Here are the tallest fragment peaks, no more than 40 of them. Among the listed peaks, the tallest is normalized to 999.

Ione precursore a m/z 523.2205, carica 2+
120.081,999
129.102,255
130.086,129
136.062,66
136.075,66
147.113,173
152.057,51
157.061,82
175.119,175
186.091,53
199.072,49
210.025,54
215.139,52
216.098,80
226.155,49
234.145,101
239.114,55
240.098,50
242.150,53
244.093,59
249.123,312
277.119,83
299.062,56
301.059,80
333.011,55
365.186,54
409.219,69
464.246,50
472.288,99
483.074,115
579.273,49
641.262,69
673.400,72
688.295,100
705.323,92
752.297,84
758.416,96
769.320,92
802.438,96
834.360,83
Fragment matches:
m/z 147.113: y1
m/z 234.145: y2
m/z 365.186: y3
m/z 641.262: y5
m/z 769.320: y6
m/z 277.119: b2
m/z 129.102: y1-18
m/z 130.086: y1-17
m/z 705.323: y6-64
m/z 752.297: y6-17
m/z 249.123: a2
m/z 120.081: immonium F
Match: FEQEM(+15.99)MSK - high
Chemical formula: C43H68N10O16S2
Mass error: +0.8 ppm
Explained intensity: 55%
From protein: STE20-like serine/threonine-protein kinase (SLK, Q9H2G2)
Residues: 863-870
Observed mass: 1044.426 Da
Order taken from the database: F1-E2, E4-M5

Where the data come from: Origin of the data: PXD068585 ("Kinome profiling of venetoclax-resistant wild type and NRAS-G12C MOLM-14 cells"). Sample source (organism): Homo sapiens. The study asks how acute myeloid leukemia cells become resistant to venetoclax and gilteritinib, with RAS pathway stimulation as the suspected cause. Kinome profiling by multiplexed kinase inhibitor bead enrichment compared MOLM-14 cells with wild type or G12C-mutant NRAS, either treatment-naive or venetoclax resistant. Sample conditions: strain: MOLM-14; material: cells; genotype: NRAS G12C; extract: multiplexed kinase inhibitor bead enrichment. The digesting enzyme was trypsin. Fragment spectra were generated by HCD and measured on Q Exactive HF.